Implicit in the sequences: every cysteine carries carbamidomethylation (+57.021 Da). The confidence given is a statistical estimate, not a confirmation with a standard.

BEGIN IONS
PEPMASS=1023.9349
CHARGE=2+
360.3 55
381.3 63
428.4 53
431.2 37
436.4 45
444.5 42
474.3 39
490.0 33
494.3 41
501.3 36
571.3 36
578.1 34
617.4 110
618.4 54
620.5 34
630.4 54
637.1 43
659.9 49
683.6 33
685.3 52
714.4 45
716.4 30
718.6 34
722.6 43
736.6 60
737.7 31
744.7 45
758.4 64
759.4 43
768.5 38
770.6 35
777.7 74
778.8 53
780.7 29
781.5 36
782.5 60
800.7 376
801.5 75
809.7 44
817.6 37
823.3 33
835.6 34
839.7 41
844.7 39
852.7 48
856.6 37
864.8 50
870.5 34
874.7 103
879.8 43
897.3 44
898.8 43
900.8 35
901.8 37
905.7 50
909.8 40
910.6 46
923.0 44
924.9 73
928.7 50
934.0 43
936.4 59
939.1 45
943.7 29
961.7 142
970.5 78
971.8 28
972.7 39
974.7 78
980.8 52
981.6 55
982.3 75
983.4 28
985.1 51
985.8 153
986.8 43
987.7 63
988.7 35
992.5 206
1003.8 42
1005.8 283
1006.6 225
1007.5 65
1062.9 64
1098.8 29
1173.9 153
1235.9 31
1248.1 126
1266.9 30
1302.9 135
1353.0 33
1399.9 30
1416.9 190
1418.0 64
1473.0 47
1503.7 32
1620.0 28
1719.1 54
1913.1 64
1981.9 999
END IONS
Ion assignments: {"y3": 428.4, "y6": 800.7, "y7": 928.7, "y8": 985.8, "y10": 1173.9, "y11": 1302.9, "y12": 1416.9, "y15++": 844.7, "b3": 360.3, "b8": 874.7, "b9": 961.7, "b14": 1473.0, "b15": 1620.0, "b16": 1719.1, "y12-NH3": 1399.9, "b8-H2O": 856.6, "b9-H2O": 943.7, "y6 M+1": 801.5, "y8 M+1": 986.8, "y12 M+1": 1418.0}
Candidate sequences:
- DEDASINESTGKPQM(+15.99)VM(+15.99)Y | secure
Formula: C83H131N21O35S2; Calculated monoisotopic mass: 2045.8558 Da; Error: -0.3 ppm; Order not shown by the fragments: D1-D3, A4-I6, P13-Q14, M17-Y18

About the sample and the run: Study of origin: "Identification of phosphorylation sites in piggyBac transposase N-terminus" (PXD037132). Species sampled: Homo sapiens. Conditions of this sample: material: purified piggyBac transposase (excised gel band); extract: in-gel AspN digest. What were the spectra measured on? LTQ Orbitrap Velos. The fragment scans are low resolution (about ±0.5 m/z).